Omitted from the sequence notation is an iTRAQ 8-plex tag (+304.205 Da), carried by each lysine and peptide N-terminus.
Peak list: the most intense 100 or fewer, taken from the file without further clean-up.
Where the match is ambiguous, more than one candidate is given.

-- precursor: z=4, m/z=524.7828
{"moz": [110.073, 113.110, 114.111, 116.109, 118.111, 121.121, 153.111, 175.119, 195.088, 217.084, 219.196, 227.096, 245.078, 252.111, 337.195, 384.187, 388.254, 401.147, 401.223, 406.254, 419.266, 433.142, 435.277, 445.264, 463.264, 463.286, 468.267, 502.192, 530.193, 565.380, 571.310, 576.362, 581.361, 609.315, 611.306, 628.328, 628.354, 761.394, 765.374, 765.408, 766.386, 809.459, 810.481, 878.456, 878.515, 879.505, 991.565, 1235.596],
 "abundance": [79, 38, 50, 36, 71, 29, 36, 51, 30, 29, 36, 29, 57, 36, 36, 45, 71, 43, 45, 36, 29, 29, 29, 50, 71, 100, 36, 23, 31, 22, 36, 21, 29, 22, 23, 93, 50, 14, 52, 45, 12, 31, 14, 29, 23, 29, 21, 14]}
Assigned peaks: y1 +R 175.119; y3 +PE 401.223; y5 +GI 571.310; y6 +G 628.354; y7 +H 765.408; y8 +L 878.456; y9 +I 991.565; y11 +DE 1235.596; b1 +T 406.254; b2 +G 463.286; b3 +I 576.362; y3-NH3 384.187; y6-NH3 611.306; y11-H2O^2 609.315; b2-H2O 445.264; a2 435.277; HG internal 195.088; DE-CO internal 217.084; DE internal 245.078; HGG internal 252.111; PGMD internal 401.147; GMDE internal 433.142; PGMDE internal 530.193; imm(H) 110.073; reporter 113.110; reporter 114.111; reporter 116.109; reporter 118.111; reporter 121.121
Match: TGIPGMDEILHGGIPER (0.99)
Protein match: UPF0273 protein TEU_03070 (TEU_03070, A0A097QSG2)
Location: 7-23
Species: Thermococcus eurythermalis
Order not fixed by the main ion series: P4-M6, D7-E8, G13-I14, P15-E16

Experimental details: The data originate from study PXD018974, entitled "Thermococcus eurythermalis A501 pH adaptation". Taxonomy: Thermococcus eurythermalis. Recorded for this sample: strain: A501; material: cells; medium: Thermococcales rich medium; time: mid-exponential phase; mixed conditions: pH 4, pH 7 (control), pH 9; genome: CP008887-CP008888. The protease here was trypsin. Instrument for these spectra: TripleTOF 5600.